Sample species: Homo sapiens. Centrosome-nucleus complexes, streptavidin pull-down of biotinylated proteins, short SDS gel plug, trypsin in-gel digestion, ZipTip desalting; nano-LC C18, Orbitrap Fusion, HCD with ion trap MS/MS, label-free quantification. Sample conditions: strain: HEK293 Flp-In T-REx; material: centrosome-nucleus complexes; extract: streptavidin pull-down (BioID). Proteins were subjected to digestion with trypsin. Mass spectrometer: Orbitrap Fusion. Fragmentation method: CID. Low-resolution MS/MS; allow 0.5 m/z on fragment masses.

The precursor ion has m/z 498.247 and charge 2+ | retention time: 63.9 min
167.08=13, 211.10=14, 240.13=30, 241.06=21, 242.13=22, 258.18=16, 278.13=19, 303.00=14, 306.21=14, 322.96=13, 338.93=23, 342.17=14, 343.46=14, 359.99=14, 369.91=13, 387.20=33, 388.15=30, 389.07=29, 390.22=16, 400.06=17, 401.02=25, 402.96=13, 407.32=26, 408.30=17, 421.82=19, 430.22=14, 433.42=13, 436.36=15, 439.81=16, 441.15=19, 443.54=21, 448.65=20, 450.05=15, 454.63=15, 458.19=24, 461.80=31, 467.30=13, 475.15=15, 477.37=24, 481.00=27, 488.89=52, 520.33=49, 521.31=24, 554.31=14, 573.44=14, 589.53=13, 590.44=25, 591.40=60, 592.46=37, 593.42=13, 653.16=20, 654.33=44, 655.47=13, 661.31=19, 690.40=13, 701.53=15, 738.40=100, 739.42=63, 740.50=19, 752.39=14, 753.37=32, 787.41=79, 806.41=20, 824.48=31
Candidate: EQFALEMK, firm, 99%
Monoisotopic mass: 994.4794 Da
Intensity explained: 28%
Bond coverage: 5 of 7
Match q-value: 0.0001
Source protein: YEATS domain-containing protein 2 (YEATS2, Q9ULM3)
Residues: 48-55
Matched peaks: 240.13: b2-18; 258.18: b2; 278.13: y2; 369.91: y6^2; 387.20: b3-18; 407.32: y3; 458.19: b4-18; 488.89: prec-18^2; 520.33: y4; 589.53: b5; 591.40: y5; 738.40: y6